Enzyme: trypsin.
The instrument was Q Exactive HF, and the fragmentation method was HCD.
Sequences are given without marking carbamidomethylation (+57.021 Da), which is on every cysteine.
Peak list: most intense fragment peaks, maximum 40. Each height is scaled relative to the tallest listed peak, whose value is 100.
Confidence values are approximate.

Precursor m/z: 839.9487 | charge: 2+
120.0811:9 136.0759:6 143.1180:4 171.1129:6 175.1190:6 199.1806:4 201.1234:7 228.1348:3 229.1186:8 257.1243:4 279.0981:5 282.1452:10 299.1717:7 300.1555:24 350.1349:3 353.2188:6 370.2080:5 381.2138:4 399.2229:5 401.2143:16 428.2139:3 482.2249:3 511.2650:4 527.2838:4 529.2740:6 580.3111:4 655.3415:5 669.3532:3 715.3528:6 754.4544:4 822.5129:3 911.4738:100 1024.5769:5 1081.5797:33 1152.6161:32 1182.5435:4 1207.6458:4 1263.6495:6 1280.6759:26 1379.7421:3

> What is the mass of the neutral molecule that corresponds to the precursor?
Multiplying (m/z − 1.00728) by 2 gives a neutral mass of 1677.883 Da.

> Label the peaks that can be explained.
175.1190 y1
401.2143 y3
529.2740 y4
715.3528 y5
911.4738 y7
1081.5797 y9
1152.6161 y10
1280.6759 y11
1379.7421 y12
229.1186 b2
300.1555 b3
399.2229 b4
527.2838 b5
655.3415 b7
511.2650 y4-H2O
1263.6495 y11-NH3
282.1452 b3-H2O
381.2138 b4-H2O
580.3111 b6-H2O
201.1234 a2
143.1180 int(VA-CO)
171.1129 int(VA)
228.1348 int(VQ)
257.1243 int(QAG)
299.1717 int(AVQ)
370.2080 int(AVQA)

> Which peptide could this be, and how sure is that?
EVAVQAGIPVWQPER
Conf.: 99%

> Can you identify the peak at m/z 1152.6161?
The peak at m/z 1152.6161 is y10: the last 10 residues (AGIPVWQPER), charge 1+.

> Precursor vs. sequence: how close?
The calculated value is m/z 839.9492, and the resulting error is -0.6 ppm.

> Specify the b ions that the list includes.
b2, b3, b4, b5 and b7.

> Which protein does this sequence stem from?
Methionyl-tRNA formyltransferase (fmt, Q55163), residues 52 to 66.